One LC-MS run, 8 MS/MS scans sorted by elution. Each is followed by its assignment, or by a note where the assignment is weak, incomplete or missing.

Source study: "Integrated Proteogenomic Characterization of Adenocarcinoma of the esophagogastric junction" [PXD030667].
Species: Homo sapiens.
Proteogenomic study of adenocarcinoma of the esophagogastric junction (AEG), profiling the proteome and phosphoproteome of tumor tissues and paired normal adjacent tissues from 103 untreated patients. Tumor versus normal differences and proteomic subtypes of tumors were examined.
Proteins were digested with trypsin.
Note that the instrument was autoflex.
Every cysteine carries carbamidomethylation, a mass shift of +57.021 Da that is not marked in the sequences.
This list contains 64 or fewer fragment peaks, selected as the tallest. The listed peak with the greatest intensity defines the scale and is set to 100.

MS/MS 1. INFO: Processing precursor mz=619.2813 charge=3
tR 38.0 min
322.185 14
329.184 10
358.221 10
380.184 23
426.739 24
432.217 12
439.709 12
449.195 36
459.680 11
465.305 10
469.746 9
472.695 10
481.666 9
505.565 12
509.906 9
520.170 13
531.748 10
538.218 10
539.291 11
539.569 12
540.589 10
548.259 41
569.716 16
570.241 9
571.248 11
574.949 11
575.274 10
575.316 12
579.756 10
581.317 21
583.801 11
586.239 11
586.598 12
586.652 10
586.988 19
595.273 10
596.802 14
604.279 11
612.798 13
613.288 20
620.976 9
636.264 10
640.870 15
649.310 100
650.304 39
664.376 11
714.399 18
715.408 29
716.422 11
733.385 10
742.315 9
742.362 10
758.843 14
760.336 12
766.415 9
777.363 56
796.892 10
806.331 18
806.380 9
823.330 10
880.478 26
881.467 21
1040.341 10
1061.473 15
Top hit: IVHLSNS(ph)FTQTVNCR
Reliability: 0.85
Competing matches: IVHLS(ph)NSFTQTVNCR (confidence 0.10)
PTMs: phosphorylation on S7 | Residues the ladder does not order: I1-N6, S7-F8, N13-R15
Peak assignments, assuming the first:
322.185 14 <unknown>
329.184 10 <QTV internal>
358.221 10 <unknown>
380.184 23 <y_6-H2O²⁺>
426.739 24 <unknown>
432.217 12 <unknown>
439.709 12 <y_7²⁺>
449.195 36 <y_3>
459.680 11 <unknown>
465.305 10 <unknown>
469.746 9 <unknown>
472.695 10 <unknown>
481.666 9 <unknown>
505.565 12 <unknown>
509.906 9 <unknown>
520.170 13 <unknown>
531.748 10 <unknown>
538.218 10 <unknown>
539.291 11 <unknown>
539.569 12 <unknown>
540.589 10 <unknown>
548.259 41 <y_4>
569.716 16 <unknown>
570.241 9 <unknown>
571.248 11 <unknown>
574.949 11 <unknown>
575.274 10 <unknown>
575.316 12 <unknown>
579.756 10 <unknown>
581.317 21 <unknown>
583.801 11 <unknown>
586.239 11 <unknown>
586.598 12 <unknown>
586.652 10 <unknown>
586.988 19 <unknown>
595.273 10 <b_10-H2O²⁺>
596.802 14 <unknown>
604.279 11 <b_10²⁺>
612.798 13 <unknown>
613.288 20 <prec-H2O³⁺>
620.976 9 <unknown>
636.264 10 <unknown>
640.870 15 <unknown>
649.310 100 <y_5>
650.304 39 <unknown>
664.376 11 <b_6>
714.399 18 <unknown>
715.408 29 <unknown>
716.422 11 <unknown>
733.385 10 <b_7-H3PO4>
742.315 9 <unknown>
742.362 10 <unknown>
758.843 14 <unknown>
760.336 12 <y_6-NH3>
766.415 9 <unknown>
777.363 56 <y_6>
796.892 10 <unknown>
806.331 18 <unknown>
806.380 9 <unknown>
823.330 10 <unknown>
880.478 26 <b_8-H3PO4>
881.467 21 <unknown>
1040.341 10 <unknown>
1061.473 15 <b_9-H2O>

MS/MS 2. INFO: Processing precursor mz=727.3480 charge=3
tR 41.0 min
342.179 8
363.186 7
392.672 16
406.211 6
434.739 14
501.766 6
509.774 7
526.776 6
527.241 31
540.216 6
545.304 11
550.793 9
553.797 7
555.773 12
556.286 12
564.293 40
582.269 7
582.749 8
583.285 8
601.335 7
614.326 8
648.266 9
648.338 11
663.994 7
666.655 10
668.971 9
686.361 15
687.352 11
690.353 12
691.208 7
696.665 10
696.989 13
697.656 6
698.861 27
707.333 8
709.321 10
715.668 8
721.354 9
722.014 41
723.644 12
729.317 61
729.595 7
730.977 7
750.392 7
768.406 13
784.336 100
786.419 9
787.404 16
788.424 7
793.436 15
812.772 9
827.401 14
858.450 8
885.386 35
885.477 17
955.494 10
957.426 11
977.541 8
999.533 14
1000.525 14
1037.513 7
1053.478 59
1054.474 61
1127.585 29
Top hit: TAKPFPGSVNQPATPFS(ph)PTR
Reliability: 0.80
Competing matches: TAKPFPGSVNQPATPFSPT(ph)R (confidence 0.10)
Peak assignments, assuming the first:
342.179 8 <PFP internal>
363.186 7 <unknown>
392.672 16 <y_6²⁺>
406.211 6 <unknown>
434.739 14 <b_9-NH3²⁺>
501.766 6 <unknown>
509.774 7 <unknown>
526.776 6 <unknown>
527.241 31 <y_9²⁺>
540.216 6 <y_4>
545.304 11 <b_5>
550.793 9 <unknown>
553.797 7 <unknown>
555.773 12 <b_11-NH3²⁺>
556.286 12 <unknown>
564.293 40 <b_11²⁺>
582.269 7 <y_10-H2O²⁺>
582.749 8 <y_10-NH3²⁺>
583.285 8 <PGSVNQ internal>
601.335 7 <unknown>
614.326 8 <unknown>
648.266 9 <unknown>
648.338 11 <b_13²⁺>
663.994 7 <unknown>
666.655 10 <unknown>
668.971 9 <unknown>
686.361 15 <y_6-H3PO4>
687.352 11 <unknown>
690.353 12 <b_14-NH3²⁺>
691.208 7 <unknown>
696.665 10 <unknown>
696.989 13 <unknown>
697.656 6 <unknown>
698.861 27 <b_14²⁺>
707.333 8 <unknown>
709.321 10 <unknown>
715.668 8 <unknown>
721.354 9 <prec-H2O³⁺>
722.014 41 <unknown>
723.644 12 <unknown>
729.317 61 <unknown>
729.595 7 <unknown>
730.977 7 <unknown>
750.392 7 <unknown>
768.406 13 <b_8-H2O>
784.336 100 <y_6>
786.419 9 <b_8>
787.404 16 <y_7-H3PO4>
788.424 7 <unknown>
793.436 15 <unknown>
812.772 9 <unknown>
827.401 14 <unknown>
858.450 8 <y_8-H3PO4>
885.386 35 <y_7>
885.477 17 <b_9>
955.494 10 <y_9-H3PO4>
957.426 11 <unknown>
977.541 8 <unknown>
999.533 14 <b_10>
1000.525 14 <unknown>
1037.513 7 <unknown>
1053.478 59 <y_9>
1054.474 61 <y_9 iso1>
1127.585 29 <b_11>

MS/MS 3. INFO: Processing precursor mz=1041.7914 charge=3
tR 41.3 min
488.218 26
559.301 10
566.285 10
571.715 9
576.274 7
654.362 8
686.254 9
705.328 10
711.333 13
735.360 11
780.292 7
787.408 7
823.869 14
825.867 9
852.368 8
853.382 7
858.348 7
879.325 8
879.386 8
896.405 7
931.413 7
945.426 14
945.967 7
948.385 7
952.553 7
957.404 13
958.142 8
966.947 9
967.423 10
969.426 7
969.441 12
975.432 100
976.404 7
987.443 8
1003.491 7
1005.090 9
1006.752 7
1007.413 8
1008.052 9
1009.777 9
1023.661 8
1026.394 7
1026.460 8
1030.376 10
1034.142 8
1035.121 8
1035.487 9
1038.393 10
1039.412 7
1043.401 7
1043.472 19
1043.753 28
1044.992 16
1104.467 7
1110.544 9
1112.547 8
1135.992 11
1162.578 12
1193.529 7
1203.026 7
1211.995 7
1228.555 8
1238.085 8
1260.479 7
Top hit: LTCMQSCSAPVNAGPSSLASEPPGS(ph)PSTPR
Reliability: 0.45
Competing matches: LTCMQSCSAPVNAGPSSLASEPPGSPST(ph)PR (confidence 0.10); LTCMQSCSAPVNAGPSSLASEPPGSPS(ph)TPR (confidence 0.05)
Peak assignments, assuming the first:
488.218 26 <y_9²⁺>
559.301 10 <unknown>
566.285 10 <unknown>
571.715 9 <unknown>
576.274 7 <unknown>
654.362 8 <unknown>
686.254 9 <unknown>
705.328 10 <unknown>
711.333 13 <unknown>
735.360 11 <unknown>
780.292 7 <unknown>
787.408 7 <unknown>
823.869 14 <y_16²⁺>
825.867 9 <unknown>
852.368 8 <unknown>
853.382 7 <unknown>
858.348 7 <unknown>
879.325 8 <unknown>
879.386 8 <y_18-NH3²⁺>
896.405 7 <unknown>
931.413 7 <unknown>
945.426 14 <unknown>
945.967 7 <unknown>
948.385 7 <unknown>
952.553 7 <unknown>
957.404 13 <y_9-H2O>
958.142 8 <unknown>
966.947 9 <unknown>
967.423 10 <unknown>
969.426 7 <unknown>
969.441 12 <unknown>
975.432 100 <y_9>
976.404 7 <unknown>
987.443 8 <unknown>
1003.491 7 <unknown>
1005.090 9 <unknown>
1006.752 7 <unknown>
1007.413 8 <unknown>
1008.052 9 <unknown>
1009.777 9 <unknown>
1023.661 8 <unknown>
1026.394 7 <unknown>
1026.460 8 <unknown>
1030.376 10 <unknown>
1034.142 8 <unknown>
1035.121 8 <unknown>
1035.487 9 <unknown>
1038.393 10 <unknown>
1039.412 7 <b_9>
1043.401 7 <unknown>
1043.472 19 <unknown>
1043.753 28 <unknown>
1044.992 16 <unknown>
1104.467 7 <y_10>
1110.544 9 <unknown>
1112.547 8 <unknown>
1135.992 11 <unknown>
1162.578 12 <unknown>
1193.529 7 <y_24-NH3²⁺>
1203.026 7 <unknown>
1211.995 7 <unknown>
1228.555 8 <unknown>
1238.085 8 <unknown>
1260.479 7 <unknown>

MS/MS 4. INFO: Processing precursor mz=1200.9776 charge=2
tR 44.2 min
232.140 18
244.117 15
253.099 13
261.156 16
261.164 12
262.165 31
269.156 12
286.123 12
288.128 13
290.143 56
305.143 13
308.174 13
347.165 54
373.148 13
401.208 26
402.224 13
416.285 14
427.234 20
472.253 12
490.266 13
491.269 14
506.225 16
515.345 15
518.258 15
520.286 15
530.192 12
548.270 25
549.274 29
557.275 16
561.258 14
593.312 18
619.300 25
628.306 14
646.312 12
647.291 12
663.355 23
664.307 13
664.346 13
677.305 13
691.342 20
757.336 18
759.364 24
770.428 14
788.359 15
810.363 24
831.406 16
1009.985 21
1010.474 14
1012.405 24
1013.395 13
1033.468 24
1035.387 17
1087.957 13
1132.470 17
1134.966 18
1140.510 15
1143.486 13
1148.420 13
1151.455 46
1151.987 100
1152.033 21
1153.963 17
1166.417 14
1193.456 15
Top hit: KNTFTAWS(ph)DEESDYEIDDR
Reliability: 0.70
Competing matches: KNTFT(ph)AWSDEESDYEIDDR (confidence 0.10); KNTFTAWSDEES(ph)DYEIDDR (confidence 0.05); KNT(ph)FTAWSDEESDYEIDDR (confidence 0.05)
Peak assignments, assuming the first:
232.140 18 <unknown>
244.117 15 <unknown>
253.099 13 <unknown>
261.156 16 <unknown>
261.164 12 <unknown>
262.165 31 <unknown>
269.156 12 <unknown>
286.123 12 <unknown>
288.128 13 <unknown>
290.143 56 <y_2>
305.143 13 <unknown>
308.174 13 <unknown>
347.165 54 <unknown>
373.148 13 <unknown>
401.208 26 <unknown>
402.224 13 <unknown>
416.285 14 <unknown>
427.234 20 <unknown>
472.253 12 <unknown>
490.266 13 <unknown>
491.269 14 <b_4>
506.225 16 <unknown>
515.345 15 <unknown>
518.258 15 <y_4>
520.286 15 <unknown>
530.192 12 <unknown>
548.270 25 <unknown>
549.274 29 <unknown>
557.275 16 <unknown>
561.258 14 <unknown>
593.312 18 <unknown>
619.300 25 <unknown>
628.306 14 <unknown>
646.312 12 <b_6-NH3>
647.291 12 <y_5>
663.355 23 <b_6>
664.307 13 <unknown>
664.346 13 <unknown>
677.305 13 <unknown>
691.342 20 <unknown>
757.336 18 <unknown>
759.364 24 <unknown>
770.428 14 <unknown>
788.359 15 <unknown>
810.363 24 <y_6>
831.406 16 <b_7-H2O>
1009.985 21 <unknown>
1010.474 14 <unknown>
1012.405 24 <y_8>
1013.395 13 <unknown>
1033.468 24 <b_9-H3PO4>
1035.387 17 <unknown>
1087.957 13 <y_18-H3PO4²⁺>
1132.470 17 <unknown>
1134.966 18 <unknown>
1140.510 15 <unknown>
1143.486 13 <unknown>
1148.420 13 <unknown>
1151.455 46 <unknown>
1151.987 100 <prec-H3PO4²⁺>
1152.033 21 <unknown>
1153.963 17 <unknown>
1166.417 14 <unknown>
1193.456 15 <unknown>

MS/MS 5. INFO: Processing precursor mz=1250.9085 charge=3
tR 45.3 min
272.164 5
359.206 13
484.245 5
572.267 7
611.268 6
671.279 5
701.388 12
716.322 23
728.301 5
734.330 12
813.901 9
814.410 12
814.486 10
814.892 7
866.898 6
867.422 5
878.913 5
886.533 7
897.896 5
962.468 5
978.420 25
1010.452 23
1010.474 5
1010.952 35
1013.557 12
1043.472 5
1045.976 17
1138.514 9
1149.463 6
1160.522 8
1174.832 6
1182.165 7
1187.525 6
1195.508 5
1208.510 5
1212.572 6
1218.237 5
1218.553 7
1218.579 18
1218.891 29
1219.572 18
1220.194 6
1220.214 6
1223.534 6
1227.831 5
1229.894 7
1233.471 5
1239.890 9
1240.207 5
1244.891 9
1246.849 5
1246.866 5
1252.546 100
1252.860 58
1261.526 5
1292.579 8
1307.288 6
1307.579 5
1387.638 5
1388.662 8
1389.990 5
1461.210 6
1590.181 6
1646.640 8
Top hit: EKEPSYPM(ox)PVQETQAPES(ph)PGENSEQALQTLSPR
Reliability: 0.80
Competing matches: EKEPSYPM(ox)PVQETQAPESPGENS(ph)EQALQTLSPR (confidence 0.05)
Peak assignments, assuming the first:
272.164 5 <unknown>
359.206 13 <y_3>
484.245 5 <b_4>
572.267 7 <unknown>
611.268 6 <unknown>
671.279 5 <unknown>
701.388 12 <y_6>
716.322 23 <b_12²⁺>
728.301 5 <unknown>
734.330 12 <b_6>
813.901 9 <y_15²⁺>
814.410 12 <y_15²⁺ iso1>
814.486 10 <y_7>
814.892 7 <unknown>
866.898 6 <unknown>
867.422 5 <unknown>
878.913 5 <unknown>
886.533 7 <unknown>
897.896 5 <unknown>
962.468 5 <unknown>
978.420 25 <b_8>
1010.452 23 <y_18²⁺>
1010.474 5 <unknown>
1010.952 35 <y_18²⁺ iso1>
1013.557 12 <y_9>
1043.472 5 <unknown>
1045.976 17 <y_19²⁺>
1138.514 9 <unknown>
1149.463 6 <unknown>
1160.522 8 <y_21²⁺>
1174.832 6 <unknown>
1182.165 7 <unknown>
1187.525 6 <unknown>
1195.508 5 <b_21-H2O²⁺>
1208.510 5 <unknown>
1212.572 6 <unknown>
1218.237 5 <prec-H3PO4³⁺>
1218.553 7 <unknown>
1218.579 18 <prec-H3PO4³⁺ iso1>
1218.891 29 <unknown>
1219.572 18 <unknown>
1220.194 6 <unknown>
1220.214 6 <unknown>
1223.534 6 <unknown>
1227.831 5 <unknown>
1229.894 7 <unknown>
1233.471 5 <unknown>
1239.890 9 <unknown>
1240.207 5 <unknown>
1244.891 9 <prec-H2O³⁺>
1246.849 5 <unknown>
1246.866 5 <unknown>
1252.546 100 <unknown>
1252.860 58 <unknown>
1261.526 5 <b_22²⁺>
1292.579 8 <unknown>
1307.288 6 <unknown>
1307.579 5 <unknown>
1387.638 5 <unknown>
1388.662 8 <unknown>
1389.990 5 <unknown>
1461.210 6 <unknown>
1590.181 6 <unknown>
1646.640 8 <unknown>

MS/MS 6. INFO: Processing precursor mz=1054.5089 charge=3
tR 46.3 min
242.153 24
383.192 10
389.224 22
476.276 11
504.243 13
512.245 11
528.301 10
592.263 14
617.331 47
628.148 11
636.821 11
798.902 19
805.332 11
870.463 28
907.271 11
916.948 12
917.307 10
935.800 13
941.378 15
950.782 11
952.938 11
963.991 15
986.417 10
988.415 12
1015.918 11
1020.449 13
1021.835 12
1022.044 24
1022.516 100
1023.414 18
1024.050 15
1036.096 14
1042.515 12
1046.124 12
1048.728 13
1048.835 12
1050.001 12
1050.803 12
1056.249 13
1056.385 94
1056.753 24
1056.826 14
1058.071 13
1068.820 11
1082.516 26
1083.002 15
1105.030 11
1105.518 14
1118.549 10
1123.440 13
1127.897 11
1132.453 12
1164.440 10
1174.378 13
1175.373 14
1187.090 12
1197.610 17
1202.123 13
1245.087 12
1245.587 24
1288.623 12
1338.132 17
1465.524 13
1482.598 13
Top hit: IQFVEGPVEPGKPTS(ph)PEHVVYEGETVTR
Reliability: 0.35
Competing matches: IQFVEGPVEPGKPTSPEHVVY(ph)EGETVTR (confidence 0.10); IQFVEGPVEPGKPT(ph)SPEHVVYEGETVTR (confidence 0.05)
Peak assignments, assuming the first:
242.153 24 <b_2>
383.192 10 <unknown>
389.224 22 <b_3>
476.276 11 <y_4>
504.243 13 <unknown>
512.245 11 <unknown>
528.301 10 <unknown>
592.263 14 <unknown>
617.331 47 <b_5>
628.148 11 <unknown>
636.821 11 <y_11-NH3²⁺>
798.902 19 <unknown>
805.332 11 <unknown>
870.463 28 <b_8>
907.271 11 <unknown>
916.948 12 <unknown>
917.307 10 <unknown>
935.800 13 <unknown>
941.378 15 <unknown>
950.782 11 <unknown>
952.938 11 <unknown>
963.991 15 <unknown>
986.417 10 <unknown>
988.415 12 <unknown>
1015.918 11 <unknown>
1020.449 13 <unknown>
1021.835 12 <prec-H3PO4³⁺>
1022.044 24 <unknown>
1022.516 100 <unknown>
1023.414 18 <unknown>
1024.050 15 <unknown>
1036.096 14 <unknown>
1042.515 12 <unknown>
1046.124 12 <unknown>
1048.728 13 <unknown>
1048.835 12 <prec-NH3³⁺>
1050.001 12 <unknown>
1050.803 12 <unknown>
1056.249 13 <unknown>
1056.385 94 <unknown>
1056.753 24 <unknown>
1056.826 14 <unknown>
1058.071 13 <unknown>
1068.820 11 <unknown>
1082.516 26 <unknown>
1083.002 15 <unknown>
1105.030 11 <unknown>
1105.518 14 <unknown>
1118.549 10 <unknown>
1123.440 13 <unknown>
1127.897 11 <unknown>
1132.453 12 <unknown>
1164.440 10 <unknown>
1174.378 13 <unknown>
1175.373 14 <unknown>
1187.090 12 <unknown>
1197.610 17 <unknown>
1202.123 13 <unknown>
1245.087 12 <unknown>
1245.587 24 <unknown>
1288.623 12 <y_24-H3PO4²⁺>
1338.132 17 <unknown>
1465.524 13 <unknown>
1482.598 13 <unknown>

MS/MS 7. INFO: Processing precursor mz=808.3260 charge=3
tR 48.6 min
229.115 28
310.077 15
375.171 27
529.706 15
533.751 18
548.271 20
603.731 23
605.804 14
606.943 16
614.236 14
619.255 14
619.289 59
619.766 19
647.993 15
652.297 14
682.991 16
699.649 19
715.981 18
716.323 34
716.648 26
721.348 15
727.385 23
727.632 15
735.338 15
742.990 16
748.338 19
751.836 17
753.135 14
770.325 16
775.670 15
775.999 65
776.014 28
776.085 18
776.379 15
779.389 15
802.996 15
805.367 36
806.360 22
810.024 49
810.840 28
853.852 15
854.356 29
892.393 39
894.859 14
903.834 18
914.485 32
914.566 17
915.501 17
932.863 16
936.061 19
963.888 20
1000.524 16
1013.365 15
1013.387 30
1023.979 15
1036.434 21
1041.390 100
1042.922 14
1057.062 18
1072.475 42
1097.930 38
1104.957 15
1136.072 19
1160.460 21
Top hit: DLLGCFHSGTES(ph)FSGEGCQVR
Reliability: 0.55
Competing matches: DLLGCFHS(ph)GTESFSGEGCQVR (confidence 0.25); DLLGCFHSGT(ph)ESFSGEGCQVR (confidence 0.15)
Peak assignments, assuming the first:
229.115 28 <b_2>
310.077 15 <unknown>
375.171 27 <unknown>
529.706 15 <unknown>
533.751 18 <unknown>
548.271 20 <unknown>
603.731 23 <y_10²⁺>
605.804 14 <unknown>
606.943 16 <unknown>
614.236 14 <unknown>
619.255 14 <y_11-H3PO4²⁺>
619.289 59 <y_5>
619.766 19 <unknown>
647.993 15 <unknown>
652.297 14 <unknown>
682.991 16 <unknown>
699.649 19 <unknown>
715.981 18 <unknown>
716.323 34 <unknown>
716.648 26 <unknown>
721.348 15 <unknown>
727.385 23 <unknown>
727.632 15 <unknown>
735.338 15 <unknown>
742.990 16 <unknown>
748.338 19 <y_6>
751.836 17 <unknown>
753.135 14 <unknown>
770.325 16 <unknown>
775.670 15 <prec-H3PO4³⁺>
775.999 65 <unknown>
776.014 28 <unknown>
776.085 18 <unknown>
776.379 15 <unknown>
779.389 15 <unknown>
802.996 15 <unknown>
805.367 36 <y_7>
806.360 22 <unknown>
810.024 49 <unknown>
810.840 28 <unknown>
853.852 15 <b_16-H3PO4²⁺>
854.356 29 <b_16-H3PO4²⁺ iso1>
892.393 39 <y_8>
894.859 14 <unknown>
903.834 18 <unknown>
914.485 32 <unknown>
914.566 17 <unknown>
915.501 17 <unknown>
932.863 16 <y_16²⁺>
936.061 19 <unknown>
963.888 20 <y_17-H3PO4²⁺>
1000.524 16 <unknown>
1013.365 15 <unknown>
1013.387 30 <unknown>
1023.979 15 <unknown>
1036.434 21 <unknown>
1041.390 100 <y_18²⁺>
1042.922 14 <unknown>
1057.062 18 <unknown>
1072.475 42 <unknown>
1097.930 38 <y_19²⁺>
1104.957 15 <unknown>
1136.072 19 <unknown>
1160.460 21 <unknown>

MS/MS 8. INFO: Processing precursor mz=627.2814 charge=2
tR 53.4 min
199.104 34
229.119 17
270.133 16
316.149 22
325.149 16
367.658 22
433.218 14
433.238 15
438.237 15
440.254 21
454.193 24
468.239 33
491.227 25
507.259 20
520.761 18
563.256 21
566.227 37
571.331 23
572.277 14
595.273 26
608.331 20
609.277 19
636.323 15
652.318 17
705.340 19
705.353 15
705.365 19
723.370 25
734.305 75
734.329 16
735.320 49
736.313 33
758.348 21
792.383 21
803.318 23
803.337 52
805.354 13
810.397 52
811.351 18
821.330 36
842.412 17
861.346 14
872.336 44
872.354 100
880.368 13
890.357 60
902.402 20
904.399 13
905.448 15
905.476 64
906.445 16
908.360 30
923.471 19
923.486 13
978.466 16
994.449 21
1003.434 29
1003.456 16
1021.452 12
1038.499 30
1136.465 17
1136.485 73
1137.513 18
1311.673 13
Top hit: TPSLS(ph)PASSLDV
Reliability: 0.65
Competing matches: T(ph)PSLSPASSLDV (confidence 0.25); TPS(ph)LSPASSLDV (confidence 0.05)
Peak assignments, assuming the first:
199.104 34 <b_2>
229.119 17 <unknown>
270.133 16 <unknown>
316.149 22 <SLD internal>
325.149 16 <unknown>
367.658 22 <unknown>
433.218 14 <y_4>
433.238 15 <unknown>
438.237 15 <unknown>
440.254 21 <unknown>
454.193 24 <unknown>
468.239 33 <b_5-H3PO4>
491.227 25 <unknown>
507.259 20 <unknown>
520.761 18 <unknown>
563.256 21 <unknown>
566.227 37 <b_5>
571.331 23 <unknown>
572.277 14 <unknown>
595.273 26 <unknown>
608.331 20 <unknown>
609.277 19 <unknown>
636.323 15 <b_7-H3PO4>
652.318 17 <unknown>
705.340 19 <unknown>
705.353 15 <unknown>
705.365 19 <unknown>
723.370 25 <b_8-H3PO4>
734.305 75 <b_7>
734.329 16 <unknown>
735.320 49 <unknown>
736.313 33 <unknown>
758.348 21 <unknown>
792.383 21 <unknown>
803.318 23 <unknown>
803.337 52 <b_8-H2O>
805.354 13 <unknown>
810.397 52 <b_9-H3PO4>
811.351 18 <unknown>
821.330 36 <b_8>
842.412 17 <unknown>
861.346 14 <unknown>
872.336 44 <unknown>
872.354 100 <unknown>
880.368 13 <a_9>
890.357 60 <b_9-H2O>
902.402 20 <unknown>
904.399 13 <unknown>
905.448 15 <unknown>
905.476 64 <unknown>
906.445 16 <unknown>
908.360 30 <b_9>
923.471 19 <unknown>
923.486 13 <b_10-H3PO4>
978.466 16 <unknown>
994.449 21 <unknown>
1003.434 29 <unknown>
1003.456 16 <b_10-H2O>
1021.452 12 <b_10>
1038.499 30 <b_11-H3PO4>
1136.465 17 <unknown>
1136.485 73 <b_11>
1137.513 18 <unknown>
1311.673 13 <unknown>